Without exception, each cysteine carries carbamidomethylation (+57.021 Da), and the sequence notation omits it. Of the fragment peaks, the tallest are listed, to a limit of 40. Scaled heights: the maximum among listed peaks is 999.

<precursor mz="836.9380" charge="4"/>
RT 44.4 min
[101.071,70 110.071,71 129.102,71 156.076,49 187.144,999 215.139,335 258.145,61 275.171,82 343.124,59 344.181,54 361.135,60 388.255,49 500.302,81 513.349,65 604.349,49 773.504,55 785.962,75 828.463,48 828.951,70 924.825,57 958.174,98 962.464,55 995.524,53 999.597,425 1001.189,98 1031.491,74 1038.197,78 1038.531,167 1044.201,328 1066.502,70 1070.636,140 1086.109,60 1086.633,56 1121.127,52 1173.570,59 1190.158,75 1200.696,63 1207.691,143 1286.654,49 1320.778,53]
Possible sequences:
#1 TLEETETYHAKLNEDHLLHAPEFIIKPR [fairly confident, 90%]
PTMs: none; Elemental formula: C151H234N40O46; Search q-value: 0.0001; Protein: Myomesin-1 (MYOM1, P52179); Protein positions: 257-284; Neutral mass: 3343.723 Da; Order not fixed by the main ion series: T1-L2, T5-H9, A10-D15, H16-L17, P21-E22, F23-I24, I25-R28
Fragment ions: 513.349 y4; 773.504 y6; 999.597 y8; 500.302 y8 2+; 1070.636 y9; 1207.691 y10; 604.349 y10 2+; 1320.778 y11; 785.962 y13 2+; 1121.127 y19 2+; 958.174 y24 3+; 1001.189 y25 3+; 1044.201 y26 3+; 215.139 b2; 344.181 b3; 1173.570 b20 2+; 187.144 a2; 110.071 immonium H

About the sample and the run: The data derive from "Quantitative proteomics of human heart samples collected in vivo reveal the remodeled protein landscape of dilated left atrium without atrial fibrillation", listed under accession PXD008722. The sample originates from Homo sapiens. Experimental condition: material: right atrium biopsy; clinical group: mitral valve regurgitation; fraction: 9. Cleavage enzyme: trypsin. Instrument used: Q Exactive. Fragmentation used: HCD.